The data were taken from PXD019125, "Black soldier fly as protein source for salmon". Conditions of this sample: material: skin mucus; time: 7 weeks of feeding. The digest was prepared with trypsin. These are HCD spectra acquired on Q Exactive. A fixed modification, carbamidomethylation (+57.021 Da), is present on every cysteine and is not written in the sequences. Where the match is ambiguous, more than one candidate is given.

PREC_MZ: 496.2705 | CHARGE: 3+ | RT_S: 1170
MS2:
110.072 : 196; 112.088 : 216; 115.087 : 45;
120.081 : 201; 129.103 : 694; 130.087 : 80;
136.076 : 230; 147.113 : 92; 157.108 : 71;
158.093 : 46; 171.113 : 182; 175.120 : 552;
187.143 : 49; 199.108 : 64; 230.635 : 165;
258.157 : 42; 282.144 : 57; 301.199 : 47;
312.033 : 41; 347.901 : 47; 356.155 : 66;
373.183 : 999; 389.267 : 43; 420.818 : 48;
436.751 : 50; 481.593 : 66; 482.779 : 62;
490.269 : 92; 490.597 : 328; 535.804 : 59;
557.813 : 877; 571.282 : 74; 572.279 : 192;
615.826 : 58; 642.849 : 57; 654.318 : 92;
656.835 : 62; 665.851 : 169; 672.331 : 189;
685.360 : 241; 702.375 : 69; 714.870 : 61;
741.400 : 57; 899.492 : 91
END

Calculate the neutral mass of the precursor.
The expression (m/z − 1.00728) × 3 evaluates to 1485.790 Da.

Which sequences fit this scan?
RTDPTTIIERER
Match probability: 99%

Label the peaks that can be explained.
y1 = 175.12 | y3(2+) = 230.64 | y9(2+) = 557.81 | y11(2+) = 665.85 | b2 = 258.16 | b3 = 373.18 | b5 = 571.28 | b6 = 672.33 | y1-18 = 157.11 | y1-17 = 158.09 | y4-17 = 572.28 | y5-17 = 685.36 | y7-17 = 899.49 | b3-17 = 356.16 | b6-18 = 654.32 | precursor-18(3+) = 490.27 | precursor-17(3+) = 490.60 | internal PT-28 = 171.11 | internal PT = 199.11 | Imm-R-17 = 112.09

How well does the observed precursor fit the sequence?
The calculated m/z is 496.2706, so the error is -0.2 ppm.

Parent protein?
Serine protease FAM111A isoform X2 (LOC106591898, A0ABM3EAC0), residues 482 to 493.

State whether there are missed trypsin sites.
Yes, 2; the enzyme did not cut after R1 and R10.

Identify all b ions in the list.
b2, b3, b5 and b6.